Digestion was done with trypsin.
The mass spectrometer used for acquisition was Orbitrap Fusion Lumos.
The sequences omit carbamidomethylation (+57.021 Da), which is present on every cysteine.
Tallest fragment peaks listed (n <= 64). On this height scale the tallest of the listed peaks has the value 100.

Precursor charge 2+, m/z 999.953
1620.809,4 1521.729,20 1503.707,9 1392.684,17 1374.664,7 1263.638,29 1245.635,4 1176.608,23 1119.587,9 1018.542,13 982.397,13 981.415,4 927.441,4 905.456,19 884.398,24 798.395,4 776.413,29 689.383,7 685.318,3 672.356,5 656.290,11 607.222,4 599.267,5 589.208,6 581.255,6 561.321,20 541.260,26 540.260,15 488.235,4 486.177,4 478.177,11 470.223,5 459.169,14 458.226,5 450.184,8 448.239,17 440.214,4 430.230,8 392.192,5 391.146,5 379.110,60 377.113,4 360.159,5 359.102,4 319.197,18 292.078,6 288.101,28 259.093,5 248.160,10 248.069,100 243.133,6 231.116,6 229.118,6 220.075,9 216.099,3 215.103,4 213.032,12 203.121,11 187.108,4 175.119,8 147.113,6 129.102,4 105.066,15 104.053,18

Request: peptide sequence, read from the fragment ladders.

With a charge of 2+, the precursor at m/z 999.953 amounts to 1997.891 Da as a neutral molecule.

Stepping through the y ions from the C-terminus, beginning from water plus a proton (19.018):
y1 147.113: +128.095 = K
y2 248.160: +101.047 = T
y3 319.197: +71.037 = A
y4 448.239: +129.042 = E
y5 561.321: +113.082 = L/I
y6 689.383: +128.062 = Q
y7 776.413: +87.030 = S
y8 905.456: +129.043 = E
y9 1018.542: +113.086 = L/I
y10 1119.587: +101.045 = T
y11 1176.608: +57.021 = G
y12 1263.638: +87.030 = S
y13 1392.684: +129.046 = E
y14 1521.729: +129.045 = E
Delta (MH+ - last y): 477.17 = a stretch of undetermined residues

b series from the N-terminal end, starting value H+ (1.007):
b2 248.069: +247.062 = a gap that fits C(+57.02) + S (order open)
b3 379.110: +131.041 = M
b4 478.177: +99.067 = V
b5 607.222: +129.045 = E

These singly charged ions give only part of the sequence: <gap 247.062>MVEESGTLESQLEATK. I and L are not distinguished.

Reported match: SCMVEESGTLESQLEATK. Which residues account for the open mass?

247.062 Da is SC(cam), whose residues add up to 247.063.
Calculated mass 1997.892 Da; observed 1997.891 Da.

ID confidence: firm, 99%
Assignments: 248.069: b2; 379.110: b3; 1263.638: y12; 776.413: y7; 1176.608: y11; 1521.729: y14; 561.321: y5; 905.456: y8; 104.053: immonium M; 319.197: y3; 448.239: y4; 1392.684: y13; 1018.542: y9; 478.177: b4; 203.121: internal MV-CO; 248.160: y2; 220.075: a2; 1503.707: y14-H2O; 1119.587: y10; 450.184: a4; 430.230: y4-H2O; 689.383: y6; 1374.664: y13-H2O; 589.208: b5-H2O; 231.116: internal MV; 292.078: internal CM; 229.118: internal VE; 147.113: y1; 243.133: internal LE; 672.356: y6-NH3; 458.226: internal LESQ; 360.159: internal MVE; 259.093: internal EE; 391.146: internal CMV; 607.222: b5; 1245.635: y12-H2O; 129.102: y1-H2O; 216.099: internal SQ